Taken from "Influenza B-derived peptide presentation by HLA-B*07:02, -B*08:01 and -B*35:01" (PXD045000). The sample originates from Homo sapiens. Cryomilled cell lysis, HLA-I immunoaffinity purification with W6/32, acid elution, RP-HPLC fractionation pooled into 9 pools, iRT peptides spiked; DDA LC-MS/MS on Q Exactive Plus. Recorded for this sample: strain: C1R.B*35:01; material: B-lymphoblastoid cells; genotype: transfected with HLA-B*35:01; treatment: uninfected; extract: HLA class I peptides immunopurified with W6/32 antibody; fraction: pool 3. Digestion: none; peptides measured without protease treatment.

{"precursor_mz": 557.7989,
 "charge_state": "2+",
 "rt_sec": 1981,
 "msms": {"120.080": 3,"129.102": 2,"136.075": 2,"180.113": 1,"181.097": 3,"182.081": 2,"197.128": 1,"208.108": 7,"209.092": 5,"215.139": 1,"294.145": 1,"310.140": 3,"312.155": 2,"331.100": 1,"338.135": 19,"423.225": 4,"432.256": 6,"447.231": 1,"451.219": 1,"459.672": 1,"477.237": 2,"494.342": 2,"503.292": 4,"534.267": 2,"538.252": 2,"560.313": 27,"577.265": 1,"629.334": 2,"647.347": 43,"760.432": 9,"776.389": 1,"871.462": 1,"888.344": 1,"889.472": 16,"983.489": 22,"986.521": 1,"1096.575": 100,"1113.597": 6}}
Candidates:
1. QPELSGAGSRL 99%
Elemental formula: C46H79N15O17
Cleavages seen: 8 of 10
Protein: Thioredoxin-like protein 1 (TXNL1, O43396)
Observed mass: 1113.583 Da
Order not fixed by the main ion series: G8-R10
Fragment annotation: 647.347 is y7, 560.313 is y6, 983.489 is b10, 338.135 is b3-17, 889.472 is y9, 760.432 is y8, 208.108 is b2-18, 432.256 is y4, 209.092 is b2-17, 503.292 is y5, 629.334 is y7-18, 538.252 is b5-17, 451.219 is b4-17, 871.462 is y9-18, 986.521 is y10